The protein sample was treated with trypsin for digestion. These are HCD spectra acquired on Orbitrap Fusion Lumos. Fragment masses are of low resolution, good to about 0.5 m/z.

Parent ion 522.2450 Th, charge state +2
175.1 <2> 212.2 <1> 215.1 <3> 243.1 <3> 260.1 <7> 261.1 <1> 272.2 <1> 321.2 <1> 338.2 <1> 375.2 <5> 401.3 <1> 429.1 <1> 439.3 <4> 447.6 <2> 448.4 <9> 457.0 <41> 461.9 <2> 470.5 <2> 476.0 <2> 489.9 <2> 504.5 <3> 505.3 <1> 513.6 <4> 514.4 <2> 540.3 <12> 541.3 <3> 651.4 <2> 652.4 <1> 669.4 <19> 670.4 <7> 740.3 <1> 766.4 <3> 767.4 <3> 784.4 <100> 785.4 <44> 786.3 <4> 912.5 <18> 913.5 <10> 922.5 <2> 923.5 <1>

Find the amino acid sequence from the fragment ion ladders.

The precursor sits at m/z 522.2450 with charge 2+, so the neutral mass is 1042.475 Da.

y ladder, read from the C-terminal end, beginning with water plus a proton (19.018):
y1 175.1: +156.1 = R
y2 338.2: +163.1 = Y
y3 439.3: +101.1 = T
y4 540.3: +101.0 = T
y5 669.4: +129.1 = E
y6 784.4: +115.0 = D
y7 912.5: +128.1 = K/Q
Beyond the last y ion, up to the whole peptide (MH+): 131.0 = M

b fragments, read from the N-terminus, starting with one proton (1.007):
b2 260.1: +259.1 = a gap, perhaps C(+57.02) + V, or K/Q + M
b3 375.2: +115.1 = D

With a calculated mass of 1042.475 Da, MKDETTYR is the matched peptide. Telling K from Q takes more than these masses.

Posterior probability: 99%
What each peak is: y1 at 175.1 | b2-NH3 at 243.1 | b2 at 260.1 | y2 at 338.2 | b3 at 375.2 | y3 at 439.3 | y7(2+) at 457.0 | y4 at 540.3 | y4+i at 541.3 | y5 at 669.4 | y5+i at 670.4 | y6-H2O at 766.4 | y6 at 784.4 | y6+i at 785.4 | y7 at 912.5 | y7+i at 913.5